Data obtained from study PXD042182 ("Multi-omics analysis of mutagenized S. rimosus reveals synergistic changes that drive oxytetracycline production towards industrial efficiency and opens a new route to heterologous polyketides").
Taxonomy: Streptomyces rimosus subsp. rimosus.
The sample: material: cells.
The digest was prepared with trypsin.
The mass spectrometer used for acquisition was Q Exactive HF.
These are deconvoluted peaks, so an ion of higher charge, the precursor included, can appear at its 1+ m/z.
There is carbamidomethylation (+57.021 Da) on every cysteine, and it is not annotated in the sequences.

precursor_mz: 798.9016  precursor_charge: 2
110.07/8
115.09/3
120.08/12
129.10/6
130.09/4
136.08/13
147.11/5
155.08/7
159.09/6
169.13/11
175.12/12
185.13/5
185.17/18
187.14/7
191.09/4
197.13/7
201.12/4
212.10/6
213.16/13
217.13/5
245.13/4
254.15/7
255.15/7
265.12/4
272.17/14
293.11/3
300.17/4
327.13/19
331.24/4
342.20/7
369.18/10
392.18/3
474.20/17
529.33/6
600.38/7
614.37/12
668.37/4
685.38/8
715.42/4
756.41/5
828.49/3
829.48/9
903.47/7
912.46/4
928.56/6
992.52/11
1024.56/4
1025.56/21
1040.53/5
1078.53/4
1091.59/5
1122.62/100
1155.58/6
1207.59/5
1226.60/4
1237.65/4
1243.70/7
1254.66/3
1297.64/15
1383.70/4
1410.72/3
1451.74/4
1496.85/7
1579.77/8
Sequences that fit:
- WLAADHFTFLGYR, 0.99
Modifications: none
Monoisotopic mass: 1595.7885 Da
Precursor mass error: +0.1 ppm
Explained intensity: 20%
Bond coverage: 7 of 12
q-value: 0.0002
Protein match: NAD-specific glutamate dehydrogenase (gdhB2, A0ABY3Z564)
Residues: 254-266
Measured neutral mass: 1595.789 Da
Peaks accounted for: 1297.64 = y11; 272.17 = a2; 136.08 = imm(Y); 120.08 = imm(F); 175.12 = y1; 110.07 = imm(H); 903.47 = y7; 159.09 = imm(W); 756.41 = y6; 1040.53 = y8; 1226.60 = y10; 300.17 = b2; 1410.72 = y12